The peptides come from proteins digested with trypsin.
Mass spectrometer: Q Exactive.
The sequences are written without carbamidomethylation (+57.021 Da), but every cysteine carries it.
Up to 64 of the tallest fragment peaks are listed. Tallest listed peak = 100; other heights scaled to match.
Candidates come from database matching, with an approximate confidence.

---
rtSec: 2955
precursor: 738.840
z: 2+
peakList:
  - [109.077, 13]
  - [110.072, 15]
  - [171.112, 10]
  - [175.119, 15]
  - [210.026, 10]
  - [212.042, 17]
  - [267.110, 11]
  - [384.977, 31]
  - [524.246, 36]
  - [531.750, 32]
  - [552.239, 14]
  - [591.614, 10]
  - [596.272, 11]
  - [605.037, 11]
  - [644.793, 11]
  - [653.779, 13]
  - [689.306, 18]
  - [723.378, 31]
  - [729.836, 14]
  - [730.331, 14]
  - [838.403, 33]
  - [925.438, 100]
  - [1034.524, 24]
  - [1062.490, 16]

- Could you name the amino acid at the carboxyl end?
  Arginine, written R.

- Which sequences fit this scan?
  VADEHSDTAAFSAR - 0.99

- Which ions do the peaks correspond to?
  {"y9": 925.438, "a5": 524.246, "y8": 838.403, "y10^2+": 531.750, "y7": 723.378, "y13^2+": 689.306, "y10": 1062.490, "y1": 175.119, "Imm-H": 110.072, "b5": 552.239, "precursor-NH3^2+": 730.331, "precursor-H2O^2+": 729.836, "y12^2+": 653.779, "y11^2+": 596.272, "int(EH)": 267.110, "b2": 171.112}

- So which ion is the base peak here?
  The annotation at m/z 925.438 is y9, which stands for the last 9 residues (SDTAAFSAR), charge 1+.